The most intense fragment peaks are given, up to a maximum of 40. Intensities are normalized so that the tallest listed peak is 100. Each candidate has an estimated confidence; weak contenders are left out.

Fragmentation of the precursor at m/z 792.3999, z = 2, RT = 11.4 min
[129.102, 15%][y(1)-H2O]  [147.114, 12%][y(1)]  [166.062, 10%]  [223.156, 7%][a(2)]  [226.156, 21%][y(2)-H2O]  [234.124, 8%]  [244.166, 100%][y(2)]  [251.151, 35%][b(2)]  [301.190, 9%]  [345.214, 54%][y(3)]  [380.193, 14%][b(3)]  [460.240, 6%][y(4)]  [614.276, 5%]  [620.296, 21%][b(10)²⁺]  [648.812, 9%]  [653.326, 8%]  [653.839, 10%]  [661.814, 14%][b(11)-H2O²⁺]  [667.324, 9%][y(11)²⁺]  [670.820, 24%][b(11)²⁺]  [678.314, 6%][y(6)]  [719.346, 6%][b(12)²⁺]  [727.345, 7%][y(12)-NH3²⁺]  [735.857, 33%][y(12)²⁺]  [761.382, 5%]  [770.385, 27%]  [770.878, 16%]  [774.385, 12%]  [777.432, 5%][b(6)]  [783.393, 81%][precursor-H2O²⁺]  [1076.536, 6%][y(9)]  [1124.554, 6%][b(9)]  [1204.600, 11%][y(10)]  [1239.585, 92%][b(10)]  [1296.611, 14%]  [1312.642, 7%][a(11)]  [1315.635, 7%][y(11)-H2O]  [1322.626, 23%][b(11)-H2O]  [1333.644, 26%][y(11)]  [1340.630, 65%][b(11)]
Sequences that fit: {"LHEQLRESMDTPK": "99%"}
Chemical formula: C66H110N20O23S | Backbone bonds with an ion: 10 of 12 | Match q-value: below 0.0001 | Order taken from the database: L5-R6, S8-M9

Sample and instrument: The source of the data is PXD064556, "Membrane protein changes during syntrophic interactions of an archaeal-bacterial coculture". The study's record names Nitratidesulfovibrio vulgaris str. Hildenborough and Methanococcus maripaludis S2. Experimental condition: material: whole cells; medium: CCMA medium, anaerobic, 37 °C; time: stationary phase. The enzyme used for digestion was trypsin. Fragmentation was carried out by HCD, with Orbitrap Exploris 480 as the instrument.